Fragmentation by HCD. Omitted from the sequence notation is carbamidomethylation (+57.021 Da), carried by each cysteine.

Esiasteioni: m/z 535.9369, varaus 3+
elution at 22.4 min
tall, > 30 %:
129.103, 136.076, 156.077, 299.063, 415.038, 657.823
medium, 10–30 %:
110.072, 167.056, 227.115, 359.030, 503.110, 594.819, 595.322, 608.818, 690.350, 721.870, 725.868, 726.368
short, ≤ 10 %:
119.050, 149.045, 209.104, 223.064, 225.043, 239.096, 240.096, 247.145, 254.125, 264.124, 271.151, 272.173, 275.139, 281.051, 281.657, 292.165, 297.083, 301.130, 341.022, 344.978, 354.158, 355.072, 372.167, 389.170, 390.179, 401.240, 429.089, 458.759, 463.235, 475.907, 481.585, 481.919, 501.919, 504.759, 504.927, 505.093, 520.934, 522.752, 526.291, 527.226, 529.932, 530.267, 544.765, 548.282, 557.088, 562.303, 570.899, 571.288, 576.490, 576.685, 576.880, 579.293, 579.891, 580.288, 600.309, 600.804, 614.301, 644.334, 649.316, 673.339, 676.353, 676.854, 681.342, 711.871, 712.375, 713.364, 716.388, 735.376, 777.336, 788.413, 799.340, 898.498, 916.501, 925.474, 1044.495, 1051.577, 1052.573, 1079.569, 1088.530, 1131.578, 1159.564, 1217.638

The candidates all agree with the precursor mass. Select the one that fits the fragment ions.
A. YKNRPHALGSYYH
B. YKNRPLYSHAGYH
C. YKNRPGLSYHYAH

It's C: YKNRPGLSYHYAH.

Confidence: very strong
Peak annotations: 110.072: imm(H), 136.076: imm(Y), 156.077: y1, 209.104: y2-H2O, 227.115: y2, 264.124: y4(2+), 271.151: int. NR, 275.139: b2-NH3, 281.657: b4(2+), 292.165: b2, 301.130: int. YH, 372.167: y3-H2O, 389.170: y6(2+), 390.179: y3, 458.759: b8(2+), 481.585: y12(3+), 481.919: y12(3+) M+1, 522.752: y9(2+), 529.932: precursor-H2O(3+), 530.267: precursor-NH3(3+), 600.309: b10-NH3(2+), 600.804: y10(2+), 608.818: b10(2+), 649.316: y11-NH3(2+), 657.823: y11(2+), 681.342: b11-H2O(2+), 690.350: b11(2+), 713.364: y12-NH3(2+), 716.388: b6, 721.870: y12(2+), 725.868: b12(2+), 726.368: b12(2+) M+1, 777.336: y6, 898.498: b8-H2O, 916.501: b8, 1044.495: y9, 1051.577: a9, 1079.569: b9